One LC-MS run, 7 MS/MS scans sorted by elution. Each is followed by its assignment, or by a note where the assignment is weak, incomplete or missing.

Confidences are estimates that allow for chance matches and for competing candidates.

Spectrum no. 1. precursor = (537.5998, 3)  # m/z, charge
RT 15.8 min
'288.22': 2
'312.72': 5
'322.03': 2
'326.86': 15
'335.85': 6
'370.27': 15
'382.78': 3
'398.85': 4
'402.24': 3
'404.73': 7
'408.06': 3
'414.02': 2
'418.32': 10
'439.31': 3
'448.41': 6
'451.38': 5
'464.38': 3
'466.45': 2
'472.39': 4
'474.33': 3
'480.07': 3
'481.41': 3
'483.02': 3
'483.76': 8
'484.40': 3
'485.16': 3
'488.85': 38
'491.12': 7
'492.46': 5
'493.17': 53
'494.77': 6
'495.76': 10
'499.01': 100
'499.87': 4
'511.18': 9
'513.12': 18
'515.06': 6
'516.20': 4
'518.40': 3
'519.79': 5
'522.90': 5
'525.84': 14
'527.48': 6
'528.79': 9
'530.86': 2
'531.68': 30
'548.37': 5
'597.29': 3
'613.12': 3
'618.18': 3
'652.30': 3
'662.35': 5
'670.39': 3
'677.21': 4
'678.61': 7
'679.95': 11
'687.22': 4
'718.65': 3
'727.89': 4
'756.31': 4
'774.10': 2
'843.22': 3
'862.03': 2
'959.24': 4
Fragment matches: y2 at 288.22, y3 at 402.24, b1 at 418.32, b3 at 652.30, b3 2+ at 326.86, b4 2+ at 370.27, b5-H3PO4 2+ at 404.73, b6-H3PO4 2+ at 448.41, precursor-H2O 3+ at 531.68
Best candidate: [TMTpro]-IPHSS[Phospho]SSENIR, moderate, 65% / [TMTpro]-IPHSSS[Phospho]SENIR, very weak, 25% / [TMTpro]-IPHSSSS[Phospho]ENIR, very weak, 5%

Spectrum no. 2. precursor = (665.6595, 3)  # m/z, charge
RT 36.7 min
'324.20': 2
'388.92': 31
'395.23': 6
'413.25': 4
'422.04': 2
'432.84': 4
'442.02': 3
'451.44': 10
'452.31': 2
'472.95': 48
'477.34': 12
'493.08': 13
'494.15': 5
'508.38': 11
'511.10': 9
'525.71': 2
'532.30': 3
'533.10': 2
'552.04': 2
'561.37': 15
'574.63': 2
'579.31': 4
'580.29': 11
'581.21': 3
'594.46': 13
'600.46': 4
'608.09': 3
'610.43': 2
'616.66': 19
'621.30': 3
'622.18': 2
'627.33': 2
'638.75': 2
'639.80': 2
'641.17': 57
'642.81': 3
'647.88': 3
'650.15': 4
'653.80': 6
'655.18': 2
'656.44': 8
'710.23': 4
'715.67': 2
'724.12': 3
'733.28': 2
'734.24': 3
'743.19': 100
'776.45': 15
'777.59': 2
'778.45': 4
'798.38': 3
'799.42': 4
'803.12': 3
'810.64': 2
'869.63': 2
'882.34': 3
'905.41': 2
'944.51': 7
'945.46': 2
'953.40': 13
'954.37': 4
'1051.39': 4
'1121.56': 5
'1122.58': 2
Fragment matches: y1 at 451.44, y2 at 580.29, y4 at 776.45, y4 2+ at 388.92, y6 at 944.51, y6 2+ at 472.95, y7 2+ at 508.38, y9 2+ at 594.46, y12 2+ at 743.19, y13 2+ at 778.45, b4 at 511.10, b5 at 608.09, b10 at 1051.39, b3-H2O at 422.04, b4-H2O at 493.08, b7-H3PO4 at 710.23, b9-H3PO4 at 882.34, b10-H3PO4 at 953.40, b10-H3PO4 2+ at 477.34, b11-H3PO4 2+ at 525.71, b12-H3PO4 at 1121.56, b12-H3PO4 2+ at 561.37, y1 iso1 at 452.31, b4-H2O iso1 at 494.15, y4 iso1 at 777.59, y6 iso1 at 945.46, b10-H3PO4 iso1 at 954.37, b12-H3PO4 iso1 at 1122.58
Best candidate: [Acetyl]-S[Phospho]ETAPAETAAPAPVEK[TMTpro], strong, 95%

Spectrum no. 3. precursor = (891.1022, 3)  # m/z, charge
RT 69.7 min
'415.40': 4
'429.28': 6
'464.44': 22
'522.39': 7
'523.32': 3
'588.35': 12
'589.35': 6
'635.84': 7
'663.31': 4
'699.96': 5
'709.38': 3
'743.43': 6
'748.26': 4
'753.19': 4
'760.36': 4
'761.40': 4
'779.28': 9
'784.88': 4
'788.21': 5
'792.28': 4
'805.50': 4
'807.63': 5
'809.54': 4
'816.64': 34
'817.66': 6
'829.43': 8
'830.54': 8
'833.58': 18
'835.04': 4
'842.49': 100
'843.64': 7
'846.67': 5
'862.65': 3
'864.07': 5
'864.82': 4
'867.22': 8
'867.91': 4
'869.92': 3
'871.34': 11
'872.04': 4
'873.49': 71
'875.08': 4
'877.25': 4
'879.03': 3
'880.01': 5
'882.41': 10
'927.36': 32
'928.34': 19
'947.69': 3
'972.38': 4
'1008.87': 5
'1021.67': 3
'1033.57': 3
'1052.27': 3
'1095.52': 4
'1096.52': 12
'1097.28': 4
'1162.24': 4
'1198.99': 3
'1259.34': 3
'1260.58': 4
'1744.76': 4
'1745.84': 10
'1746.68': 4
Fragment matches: y3 at 663.31, y5 at 927.36, y5 2+ at 464.44, b16 at 1744.76, y5-H3PO4 at 829.43, y5-H3PO4 2+ at 415.40, y15-H2O 2+ at 871.34, b12-H2O 2+ at 699.96, b13-H2O 2+ at 743.43, b14-H2O 2+ or b14-NH3 2+ at 779.28, y13 2+ or b15 2+ at 816.64, y5 iso1 at 928.34
Best candidate: [TMTpro]-QSSTFGGADGGFSAGIPS[Phospho]PDK[TMTpro], moderate, 80%

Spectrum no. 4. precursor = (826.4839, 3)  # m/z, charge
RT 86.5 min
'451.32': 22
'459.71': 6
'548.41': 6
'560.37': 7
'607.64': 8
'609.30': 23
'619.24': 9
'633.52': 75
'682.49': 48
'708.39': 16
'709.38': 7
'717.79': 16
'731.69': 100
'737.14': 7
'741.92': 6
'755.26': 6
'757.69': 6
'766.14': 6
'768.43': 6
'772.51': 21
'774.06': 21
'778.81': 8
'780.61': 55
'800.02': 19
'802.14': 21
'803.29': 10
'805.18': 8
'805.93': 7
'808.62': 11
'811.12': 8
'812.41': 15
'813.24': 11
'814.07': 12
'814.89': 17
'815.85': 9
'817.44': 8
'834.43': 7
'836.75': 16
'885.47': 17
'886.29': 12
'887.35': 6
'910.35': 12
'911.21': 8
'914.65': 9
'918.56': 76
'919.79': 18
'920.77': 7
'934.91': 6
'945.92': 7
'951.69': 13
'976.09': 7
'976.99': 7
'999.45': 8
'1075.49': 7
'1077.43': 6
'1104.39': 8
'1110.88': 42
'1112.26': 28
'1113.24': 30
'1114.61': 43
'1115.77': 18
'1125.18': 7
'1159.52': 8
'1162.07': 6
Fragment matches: y1 at 451.32, y3 at 609.30, y4 at 708.39, y6 at 918.56, y6 2+ at 459.71, y8 at 1114.61, y9 2+ at 774.06, b6 2+ at 682.49, b8 2+ at 780.61, b10 2+ at 885.47, b11 2+ at 934.91, b3-H3PO4 at 560.37, b6-H3PO4 2+ at 633.52, b8-H3PO4 2+ at 731.69, b10-H3PO4 2+ at 836.75, b12-H3PO4 2+ at 914.65, y4 iso1 at 709.38, y8 iso1 at 1115.77
Best candidate: [TMTpro]-SVS[Phospho]C[Carbamidomethyl]LK[TMTpro]PVPIVGTK[TMTpro], weak, 50% / [TMTpro]-S[Phospho]VSC[Carbamidomethyl]LK[TMTpro]PVPIVGTK[TMTpro], weak, 45%

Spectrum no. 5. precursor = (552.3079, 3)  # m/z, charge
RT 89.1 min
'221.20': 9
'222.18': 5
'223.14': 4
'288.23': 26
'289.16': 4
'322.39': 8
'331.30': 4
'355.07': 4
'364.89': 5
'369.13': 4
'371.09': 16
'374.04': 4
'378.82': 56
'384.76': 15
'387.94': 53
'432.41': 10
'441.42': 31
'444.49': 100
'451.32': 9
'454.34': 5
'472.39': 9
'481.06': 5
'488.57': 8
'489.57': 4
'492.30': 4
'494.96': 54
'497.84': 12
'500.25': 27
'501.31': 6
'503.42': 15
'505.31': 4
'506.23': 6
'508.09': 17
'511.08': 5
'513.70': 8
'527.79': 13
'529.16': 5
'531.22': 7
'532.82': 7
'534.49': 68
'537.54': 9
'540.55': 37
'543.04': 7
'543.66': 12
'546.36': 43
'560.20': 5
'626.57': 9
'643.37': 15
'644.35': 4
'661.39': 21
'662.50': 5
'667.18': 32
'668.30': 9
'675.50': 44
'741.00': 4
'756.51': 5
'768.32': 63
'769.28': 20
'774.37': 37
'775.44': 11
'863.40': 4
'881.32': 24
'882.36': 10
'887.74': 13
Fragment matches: y2 at 288.23, y4 at 500.25, y5 at 667.18, y6 at 768.32, y6 2+ at 384.76, y7 at 881.32, y7 2+ at 441.42, y8 2+ at 497.84, b3 at 560.20, b4 at 661.39, b5 at 774.37, b6 at 887.74, b6 2+ at 444.49, b7 2+ at 494.96, b11 2+ at 741.00, y7-H2O 2+ at 432.41, b4-H2O at 643.37, b5-H2O at 756.51, b10-H2O 2+ at 675.50, precursor-H2O 3+ at 546.36, y4 iso1 at 501.31, b4-H2O iso1 at 644.35, b4 iso1 at 662.50, y5 iso1 at 668.30, y6 iso1 at 769.28, b5 iso1 at 775.44, y7 iso1 at 882.36
Best candidate: [TMTpro]-IAATILTS[Phospho]PDLR, very strong, 98%

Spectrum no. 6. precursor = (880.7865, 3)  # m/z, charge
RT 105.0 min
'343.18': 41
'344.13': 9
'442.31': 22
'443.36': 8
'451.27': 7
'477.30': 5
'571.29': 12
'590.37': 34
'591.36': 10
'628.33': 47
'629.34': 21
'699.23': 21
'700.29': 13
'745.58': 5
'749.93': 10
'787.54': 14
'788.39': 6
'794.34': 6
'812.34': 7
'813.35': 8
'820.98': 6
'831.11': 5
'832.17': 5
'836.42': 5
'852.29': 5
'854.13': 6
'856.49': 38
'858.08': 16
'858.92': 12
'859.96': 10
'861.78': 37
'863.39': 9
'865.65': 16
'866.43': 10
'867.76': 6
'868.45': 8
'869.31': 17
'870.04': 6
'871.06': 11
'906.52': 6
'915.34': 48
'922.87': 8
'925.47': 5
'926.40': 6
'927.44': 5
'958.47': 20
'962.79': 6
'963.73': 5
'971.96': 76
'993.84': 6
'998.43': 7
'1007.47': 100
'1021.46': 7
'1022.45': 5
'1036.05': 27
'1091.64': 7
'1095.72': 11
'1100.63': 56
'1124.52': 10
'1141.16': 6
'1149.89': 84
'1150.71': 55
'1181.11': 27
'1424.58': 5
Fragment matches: y3 at 343.18, y4 at 442.31, y5 at 571.29, y6 at 628.33, y7 at 699.23, y8 at 812.34, y9 at 925.47, b2 at 477.30, b3 at 590.37, b15 2+ at 915.34, b16 2+ at 971.96, b17 2+ at 1007.47, b20 2+ at 1149.89, b17-H3PO4 2+ at 958.47, y4 iso1 at 443.36, b3 iso1 at 591.36, y6 iso1 at 629.34
Best candidate: [TMTpro]-TALPTS[Phospho]GSSTGELELLAGEVPAR, very weak, 35% / [TMTpro]-TALPTSGS[Phospho]STGELELLAGEVPAR, very weak, 20% / [TMTpro]-TALPTSGSS[Phospho]TGELELLAGEVPAR, very weak, 20% / [TMTpro]-TALPT[Phospho]SGSSTGELELLAGEVPAR, very weak, 10%

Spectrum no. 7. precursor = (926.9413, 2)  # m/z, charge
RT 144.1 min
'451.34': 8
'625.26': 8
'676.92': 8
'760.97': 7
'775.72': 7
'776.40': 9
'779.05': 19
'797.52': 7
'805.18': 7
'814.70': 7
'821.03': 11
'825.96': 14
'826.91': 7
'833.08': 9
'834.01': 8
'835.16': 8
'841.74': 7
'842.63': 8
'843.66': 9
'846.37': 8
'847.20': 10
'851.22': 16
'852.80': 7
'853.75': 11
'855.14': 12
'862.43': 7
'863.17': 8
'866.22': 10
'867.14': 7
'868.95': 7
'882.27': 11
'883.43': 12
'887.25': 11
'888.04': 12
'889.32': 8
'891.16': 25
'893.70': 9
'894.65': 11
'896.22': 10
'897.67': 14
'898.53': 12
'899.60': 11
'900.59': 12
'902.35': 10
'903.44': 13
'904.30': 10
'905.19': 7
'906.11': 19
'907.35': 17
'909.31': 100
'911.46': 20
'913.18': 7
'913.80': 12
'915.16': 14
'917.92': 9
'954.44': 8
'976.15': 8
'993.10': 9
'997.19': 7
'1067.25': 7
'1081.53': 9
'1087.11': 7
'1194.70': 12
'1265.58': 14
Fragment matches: b8 at 1194.70, b9 at 1265.58, b7 or y10-H3PO4 at 1081.53, precursor-H2O 2+ at 917.92
Best candidate: [TMTpro]-AAVQMEFLASS[Phospho]ESV, weak, 45% / [TMTpro]-AAVQMEFLASSES[Phospho]V, very weak, 35% / [TMTpro]-AAVQMEFLAS[Phospho]SESV, very weak, 10%

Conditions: Organism(s): Mus musculus. The enzyme used for digestion was trypsin. Fragment ions were generated by CID. Fragments were measured at unit resolution, so match them within 0.5 m/z.